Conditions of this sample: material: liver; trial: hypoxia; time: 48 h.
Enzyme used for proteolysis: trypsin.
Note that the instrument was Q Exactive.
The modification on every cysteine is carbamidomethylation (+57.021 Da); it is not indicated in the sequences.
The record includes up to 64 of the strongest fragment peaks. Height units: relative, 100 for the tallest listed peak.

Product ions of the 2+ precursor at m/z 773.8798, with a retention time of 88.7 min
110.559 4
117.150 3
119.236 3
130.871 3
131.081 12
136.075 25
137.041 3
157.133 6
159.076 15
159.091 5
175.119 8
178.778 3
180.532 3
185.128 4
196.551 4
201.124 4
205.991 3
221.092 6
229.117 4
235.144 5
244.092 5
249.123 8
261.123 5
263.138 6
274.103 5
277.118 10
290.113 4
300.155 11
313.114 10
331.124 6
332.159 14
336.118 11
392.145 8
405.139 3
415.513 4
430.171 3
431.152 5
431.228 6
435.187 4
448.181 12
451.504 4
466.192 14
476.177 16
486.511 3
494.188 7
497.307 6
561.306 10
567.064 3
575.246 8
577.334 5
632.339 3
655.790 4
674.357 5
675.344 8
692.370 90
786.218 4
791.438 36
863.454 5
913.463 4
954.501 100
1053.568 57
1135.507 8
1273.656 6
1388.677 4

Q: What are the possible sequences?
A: SADGYVYVPYAVSR, 99%

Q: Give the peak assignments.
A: 131.081 (a2), 136.075 (imm Y), 159.076 (b2), 175.119 (y1), 221.092 (int GY), 235.144 (int YV-CO), 244.092 (int ADG), 261.123 (int PY), 263.138 (int YV), 274.103 (b3), 313.114 (b4-H2O), 331.124 (b4), 332.159 (int PYA), 336.118 (int DGY), 431.228 (int VPYA), 435.187 (int DGYV), 466.192 (a5), 476.177 (b5-H2O), 494.188 (b5), 575.246 (b6-H2O), 674.357 (y6-H2O), 675.344 (y6-NH3), 692.370 (y6), 791.438 (y7), 954.501 (y8), 1053.568 (y9), 1273.656 (y11), 1388.677 (y12)